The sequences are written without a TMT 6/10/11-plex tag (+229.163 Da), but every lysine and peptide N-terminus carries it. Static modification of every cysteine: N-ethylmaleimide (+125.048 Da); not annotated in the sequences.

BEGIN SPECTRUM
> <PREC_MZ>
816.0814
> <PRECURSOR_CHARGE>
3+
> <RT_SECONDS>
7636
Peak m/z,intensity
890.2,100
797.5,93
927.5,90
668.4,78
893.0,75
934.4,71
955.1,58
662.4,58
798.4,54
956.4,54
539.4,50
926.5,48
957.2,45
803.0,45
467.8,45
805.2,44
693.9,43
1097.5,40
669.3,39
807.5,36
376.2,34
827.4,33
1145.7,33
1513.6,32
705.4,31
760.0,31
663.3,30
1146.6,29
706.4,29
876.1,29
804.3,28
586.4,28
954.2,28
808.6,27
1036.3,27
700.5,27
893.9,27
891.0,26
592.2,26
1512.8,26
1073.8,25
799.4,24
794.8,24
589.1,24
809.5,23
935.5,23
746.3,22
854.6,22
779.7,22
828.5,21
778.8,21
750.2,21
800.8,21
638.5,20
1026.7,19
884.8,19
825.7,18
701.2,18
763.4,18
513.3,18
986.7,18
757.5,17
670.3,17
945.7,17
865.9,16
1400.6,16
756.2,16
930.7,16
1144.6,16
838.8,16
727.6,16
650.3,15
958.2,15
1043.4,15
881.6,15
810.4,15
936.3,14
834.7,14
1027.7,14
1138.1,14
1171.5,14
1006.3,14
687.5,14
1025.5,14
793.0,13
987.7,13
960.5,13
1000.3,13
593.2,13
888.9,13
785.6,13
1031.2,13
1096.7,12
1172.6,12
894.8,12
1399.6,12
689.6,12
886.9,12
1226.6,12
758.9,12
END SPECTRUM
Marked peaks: y1 at 376.2, y2 at 539.4, y3 at 668.4, y4 at 797.5, y5 at 934.4, y5^2 at 467.8, y7^2 at 638.5, y11^2 at 893.0, y13^2 at 1000.3, y14^2 at 1073.8, b4 at 662.4, b6 at 956.4, b7 at 1043.4, b8 at 1171.5, b8^2 at 586.4, b9 at 1399.6, b9^2 at 700.5, b10 at 1512.8, b11^2 at 825.7, b12^2 at 890.2, b14^2 at 1036.3, b4 M+1 at 663.3, y3 M+1 at 669.3, y4 M+1 at 798.4, y5 M+1 at 935.5, b8 M+1 at 1172.6
Putative peptide: AFVDFFSQCLHEEYK
P(correct): 0.99
Runners-up: none close
Mods: only the fixed ones
Chemical formula: C109[13C]8H166N22[15N]2O31S
Precursor error: +5.8 ppm
Share of listed intensity explained: 38%
Bonds covered: 12 of 14
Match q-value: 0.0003
Species: Mus musculus
Neutral mass: 2445.222 Da

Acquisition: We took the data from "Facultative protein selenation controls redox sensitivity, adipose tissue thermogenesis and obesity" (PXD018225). Organism of origin: Mus musculus. Proteolysis was carried out with trypsin. Data were collected with CID fragmentation on LTQ Orbitrap Velos. Low-resolution MS/MS; allow 0.5 m/z on fragment masses.